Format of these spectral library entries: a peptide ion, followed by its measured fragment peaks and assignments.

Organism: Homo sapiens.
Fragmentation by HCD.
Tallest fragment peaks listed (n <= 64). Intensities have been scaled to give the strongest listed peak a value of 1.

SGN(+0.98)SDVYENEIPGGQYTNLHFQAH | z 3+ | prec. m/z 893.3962
110.072 = 0.17 [imm(H)]
136.076 = 0.18 [imm(Y)]
145.061 = 0.05 [b2+]
147.112 = 0.06
156.077 = 0.34 [y1+]
175.072 = 0.12
187.144 = 0.20
215.139 = 0.14
216.098 = 0.05 [int TN]
226.082 = 0.07 [int EN-H2O]
227.114 = 0.14 [y2+]
244.093 = 0.23 [int EN]
260.087 = 0.07 [b3+]
293.113 = 0.06 [int YE]
298.177 = 0.07
316.187 = 0.07
318.093 = 0.13 [int N(+0.98)SD]
340.161 = 0.15 [int PGGQ]
347.119 = 0.07 [b4+]
355.125 = 0.07 [int ENE-H2O]
355.172 = 0.07 [y3+]
357.176 = 0.09 [int NEI]
373.134 = 0.14 [int ENE]
407.155 = 0.06 [int YEN]
426.125 = 0.11
444.136 = 0.18 [b5-H2O+]
462.145 = 0.11 [b5+]
502.241 = 0.14 [y4+]
503.235 = 0.08
515.211 = 0.06
533.219 = 0.11 [a6+]
536.198 = 0.20 [int YENE]
540.301 = 0.05
543.204 = 0.15 [b6-H2O+]
561.215 = 0.11 [b6+]
621.284 = 0.07 [y10-NH3++]
639.295 = 0.17 [y5+]
649.286 = 0.07
658.313 = 0.06 [y11++]
686.826 = 0.07 [y12++]
706.266 = 0.05 [b7-H2O+]
718.027 = 0.05
718.349 = 0.11
726.839 = 0.18 [y13-NH3++]
735.349 = 1.00 [y13++]
791.885 = 0.12 [y14++]
792.393 = 0.13 [y14++ isotope]
856.401 = 0.05
866.431 = 0.08 [y7+]
967.478 = 0.13 [y8+]
968.469 = 0.15
1002.510 = 0.47
1059.980 = 0.07
1096.394 = 0.09 [b10+]
1113.526 = 0.07
1130.543 = 0.11 [y9+]
1131.547 = 0.28
1230.616 = 0.16
1243.587 = 0.07
1314.633 = 0.12
1315.619 = 0.08 [y11+]
1359.666 = 0.12
1372.624 = 0.06 [y12+]
1469.693 = 0.52 [y13+]
P(correct): 99%

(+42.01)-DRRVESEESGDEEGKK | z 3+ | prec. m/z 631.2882
114.055 = 0.14
122.081 = 0.11
129.102 = 0.15 [y1-H2O+]
147.112 = 0.11 [y1+]
175.118 = 0.05
185.091 = 0.09
186.122 = 0.10 [int GK]
199.070 = 0.11 [int ES-H2O]
217.081 = 0.16 [int ES]
257.098 = 0.24
293.151 = 0.06
332.228 = 0.19 [y3+]
381.683 = 0.10 [y7++]
416.190 = 0.05 [y8-H2O++]
425.200 = 0.46 [y8++]
461.267 = 0.11 [y4+]
470.235 = 0.20 [b3+]
480.716 = 0.21 [y9-H2O++]
481.212 = 0.10 [y9-NH3++]
488.249 = 0.09
489.720 = 0.16 [y9++]
507.736 = 0.13
545.276 = 0.13
569.304 = 0.22 [b4+]
585.295 = 0.11
590.313 = 0.22 [y5+]
593.603 = 0.05
602.296 = 0.12
625.282 = 0.22 [parent-H2O+++]
659.319 = 0.13
660.311 = 0.05
681.322 = 0.05 [b5-NH3+]
698.346 = 0.73 [b5+]
705.343 = 0.18 [y6+]
716.339 = 0.10
740.356 = 0.24
740.858 = 0.25
745.355 = 0.10
747.348 = 0.11
754.358 = 0.29
754.862 = 0.39
762.362 = 0.73 [y7+]
767.364 = 0.26 [b6-H2O+]
785.377 = 0.39 [b6+]
830.385 = 0.10
844.392 = 0.09
844.902 = 0.15
845.390 = 0.13
846.902 = 0.12
849.392 = 1.00 [y8+]
854.388 = 0.17
875.413 = 0.12
880.905 = 0.20
886.429 = 0.10 [a7+]
889.447 = 0.13
889.902 = 0.49
903.913 = 0.05
914.418 = 0.97 [b7+]
917.421 = 0.17
918.411 = 0.05
960.419 = 0.16 [y9-H2O+]
978.436 = 0.42 [y9+]
1043.460 = 0.39 [b8+]
1194.504 = 0.09 [y11+]
P(correct): 90%

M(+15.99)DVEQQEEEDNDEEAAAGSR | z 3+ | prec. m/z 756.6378
175.119 = 0.06 [y1+]
178.031 = 0.04
181.061 = 0.05
191.253 = 0.04
195.077 = 0.04
202.687 = 0.04
227.066 = 0.04 [int ED-H2O]
230.078 = 0.07 [int DN]
240.098 = 0.06
241.083 = 0.21 [int EE-H2O]
245.078 = 0.07 [int ED]
259.093 = 0.19 [int EE]
263.071 = 0.26 [b2+]
319.173 = 0.50 [y3+]
362.140 = 0.65 [b3+]
386.168 = 0.06 [int EQQ]
390.210 = 0.61 [y4+]
437.999 = 0.05
445.172 = 0.05
461.249 = 0.88 [y5+]
491.184 = 0.27 [b4+]
502.161 = 0.05
532.286 = 1.00 [y6+]
619.239 = 0.25 [b5+]
661.331 = 0.83 [y7+]
747.303 = 0.23 [b6+]
748.296 = 0.12
772.361 = 0.10 [y8-H2O+]
790.377 = 0.38 [y8+]
791.371 = 0.18
876.342 = 0.22 [b7+]
905.403 = 0.33 [y9+]
906.395 = 0.22
1005.381 = 0.11 [b8+]
1019.437 = 0.11 [y10+]
1020.445 = 0.19
1117.439 = 0.08 [y11-NH3+]
1134.450 = 0.30 [parent++]
1135.435 = 0.09
1209.431 = 0.07
1264.500 = 0.06
P(correct): 99%